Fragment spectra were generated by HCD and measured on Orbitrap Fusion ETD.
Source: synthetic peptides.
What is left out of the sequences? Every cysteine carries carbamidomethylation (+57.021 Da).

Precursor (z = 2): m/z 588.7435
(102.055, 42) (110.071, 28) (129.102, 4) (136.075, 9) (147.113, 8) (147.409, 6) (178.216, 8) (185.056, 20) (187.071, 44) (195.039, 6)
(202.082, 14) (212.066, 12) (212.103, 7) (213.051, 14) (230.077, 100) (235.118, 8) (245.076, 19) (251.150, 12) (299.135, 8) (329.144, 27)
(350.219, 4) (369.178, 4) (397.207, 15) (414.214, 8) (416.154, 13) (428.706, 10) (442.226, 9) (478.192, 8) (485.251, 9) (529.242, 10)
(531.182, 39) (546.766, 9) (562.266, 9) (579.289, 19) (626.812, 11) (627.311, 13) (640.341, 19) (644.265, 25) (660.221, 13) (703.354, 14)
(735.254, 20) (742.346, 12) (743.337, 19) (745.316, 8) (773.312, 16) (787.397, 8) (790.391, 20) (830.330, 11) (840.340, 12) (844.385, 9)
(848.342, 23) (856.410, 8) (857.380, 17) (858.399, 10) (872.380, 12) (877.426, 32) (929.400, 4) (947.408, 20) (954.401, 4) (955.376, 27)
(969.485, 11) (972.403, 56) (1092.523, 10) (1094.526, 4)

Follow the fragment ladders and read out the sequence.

With a charge of 2+, the precursor at m/z 588.7435 amounts to 1175.472 Da as a neutral molecule.

Starting from water plus a proton (19.018), the y series reads from the C-terminus:
y ion 735.254: +716.236 = a stretch that the mass alone does not identify
y ion 848.342: +113.088 = L/I
y ion 947.408: +99.066 = V
Delta (MH+ - last y): 229.07 = possibly D + N

The b ions, taken from the N-terminus, build up from a proton (1.007):
b2 230.077: +229.070 = possibly D + N
b3 329.144: +99.067 = V
b4 442.226: +113.082 = L/I
b5 579.289: +137.063 = H
b6 742.346: +163.057 = Y
b7 857.380: +115.034 = D
b8 972.403: +115.023 = D
From the last b ion to the whole peptide (MH+, less water): 186.07 = possibly W, or A + D, or E + G

That gives <229.070>VLHYDD<186.07>; these steps do not settle the rest. Mass does not tell L from I, so L stands for either.

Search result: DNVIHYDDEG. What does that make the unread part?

DN weighs 229.070, for the gap of 229.070.
EG weighs 186.064, for the gap of 186.07.
Calculated mass 1175.473 Da; observed 1175.472 Da.

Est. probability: 99%
Matched peaks: immonium E at 102.055, immonium H at 110.071, immonium Y at 136.075, y2-H2O at 187.071, a2 at 202.082, b2-H2O at 212.066, b2-NH3 at 213.051, b2 at 230.077, internal DE at 245.076, internal IH at 251.150, b3 at 329.144, internal VIH at 350.219, internal IHY at 414.214, internal HYD at 416.154, b4 at 442.226, b8-NH3++ at 478.192, internal IHYD at 529.242, internal HYDD at 531.182, b5-NH3 at 562.266, b5 at 579.289, y6 at 735.254, b6 at 742.346, y7-H2O at 830.330, b7-NH3 at 840.340, y7 at 848.342, b7 at 857.380, y8-H2O at 929.400, y8 at 947.408, b8-H2O at 954.401, b8-NH3 at 955.376, b8 at 972.403